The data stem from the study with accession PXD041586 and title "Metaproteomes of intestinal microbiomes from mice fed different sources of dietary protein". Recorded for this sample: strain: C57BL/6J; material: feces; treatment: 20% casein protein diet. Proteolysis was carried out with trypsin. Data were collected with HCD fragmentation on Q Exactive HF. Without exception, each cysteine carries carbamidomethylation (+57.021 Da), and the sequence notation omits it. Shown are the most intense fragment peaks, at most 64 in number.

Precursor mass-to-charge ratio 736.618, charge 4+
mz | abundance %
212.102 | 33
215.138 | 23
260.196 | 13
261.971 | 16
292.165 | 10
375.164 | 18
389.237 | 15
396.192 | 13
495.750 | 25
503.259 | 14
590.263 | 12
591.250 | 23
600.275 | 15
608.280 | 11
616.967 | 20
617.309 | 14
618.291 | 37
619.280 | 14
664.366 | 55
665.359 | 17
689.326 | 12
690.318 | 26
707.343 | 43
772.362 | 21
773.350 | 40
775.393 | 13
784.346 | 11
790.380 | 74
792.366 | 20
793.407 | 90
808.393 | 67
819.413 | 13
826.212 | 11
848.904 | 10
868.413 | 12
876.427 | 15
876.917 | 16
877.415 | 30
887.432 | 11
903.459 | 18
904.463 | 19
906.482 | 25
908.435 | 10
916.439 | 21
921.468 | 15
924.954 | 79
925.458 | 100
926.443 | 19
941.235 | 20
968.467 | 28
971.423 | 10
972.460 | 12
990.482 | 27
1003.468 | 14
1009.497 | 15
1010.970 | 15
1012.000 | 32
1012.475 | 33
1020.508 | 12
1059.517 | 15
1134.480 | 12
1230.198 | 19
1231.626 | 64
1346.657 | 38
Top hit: QNHLDVTISSPNYKDPNNLEFQEIK [99%]
Modified residues: none
Chemical formula: C129H199N35O44
Calculated monoisotopic mass: 2942.4410 Da
Measured neutral mass: 2942.443 Da
Specificity: one end was not made by the enzyme
Order not shown by the fragments: Q1-D5, Y13-K14, P16-N18, F21-Q22, I24-K25
Matched peaks: 260.196 = y2 | 389.237 = y3 | 664.366 = y5 | 793.407 = y6 | 906.482 = y7 | 1231.626 = y10 | 1346.657 = y11 | 819.413 = y13^2 | 876.427 = y14^2 | 924.954 = y15^2 | 616.967 = y15^3 | 968.467 = y16^2 | 1012.000 = y17^2 | 608.280 = b5 | 707.343 = b6 | 808.393 = b7 | 921.468 = b8 | 775.393 = y6-H2O | 916.439 = y15-NH3^2 | 1003.468 = y17-NH3^2 | 1059.517 = y18-H2O^2 | 590.263 = b5-H2O | 591.250 = b5-NH3 | 689.326 = b6-H2O | 690.318 = b6-NH3 | 790.380 = b7-H2O | 396.192 = b7-NH3^2 | 903.459 = b8-H2O | 904.463 = b8-NH3 | 990.482 = b9-H2O | 495.750 = b9-H2O^2 | 1010.970 = b18-NH3^2 | 212.102 = internal PN | 215.138 = internal TI | 292.165 = internal YK | 375.164 = internal PNY | 503.259 = internal PNYK | 925.458 = y15^2 isotope